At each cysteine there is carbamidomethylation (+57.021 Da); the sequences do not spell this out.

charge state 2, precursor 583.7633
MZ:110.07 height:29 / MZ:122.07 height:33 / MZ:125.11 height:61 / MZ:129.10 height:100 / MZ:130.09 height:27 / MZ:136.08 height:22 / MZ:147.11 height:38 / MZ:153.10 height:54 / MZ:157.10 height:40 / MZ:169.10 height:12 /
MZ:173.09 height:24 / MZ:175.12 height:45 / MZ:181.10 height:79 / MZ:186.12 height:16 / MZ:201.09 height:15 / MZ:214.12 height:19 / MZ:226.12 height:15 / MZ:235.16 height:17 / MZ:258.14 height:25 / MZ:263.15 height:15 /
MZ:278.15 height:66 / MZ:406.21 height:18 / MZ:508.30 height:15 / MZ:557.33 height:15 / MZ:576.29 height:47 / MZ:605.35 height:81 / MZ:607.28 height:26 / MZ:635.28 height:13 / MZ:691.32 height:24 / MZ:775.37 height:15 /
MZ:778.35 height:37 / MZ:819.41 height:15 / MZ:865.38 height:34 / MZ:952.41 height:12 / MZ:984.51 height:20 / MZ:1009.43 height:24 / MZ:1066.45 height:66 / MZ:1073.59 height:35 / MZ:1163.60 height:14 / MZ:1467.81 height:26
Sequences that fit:
- AEM[+15.9949]ALNDMQK (confidence 90%)
Modifications: oxidation on M3 | Cleavages seen: 5 of 9 | Precursor neutral mass: 1165.512 Da | Residues the ladder does not order: A1-E2, A4-L5, N6-D7, M8-Q9
Assigned peaks: y1-H2O 129.10 | y1-NH3 130.09 | y1 147.11 | a2 173.09 | b2 201.09 | y2-NH3 258.14 | y3 406.21 | y5 635.28 | y7 819.41
Another precursor seems to contribute: VGGSSSDTNWR (2+, m/z 583.27): b2 157.10 | y1 175.12 | b3 214.12 | y4 576.29 | y5 691.32 | y6 778.35 | y7 865.38 | y8 952.41 | y9 1009.43 | y10 1066.45

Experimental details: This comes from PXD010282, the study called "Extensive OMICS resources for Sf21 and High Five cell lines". Species listed for the study: Spodoptera frugiperda and Trichoplusia ni. Recorded for this sample: strain: Sf21; material: cells; extract: tryptic peptides, high pH reversed-phase prefractionated; method: MaxQuant Andromeda peak list, HCD FTMS. Digestion was done with trypsin. Processing: isotope clusters collapsed and converted to charge 1; other peaks left as measured.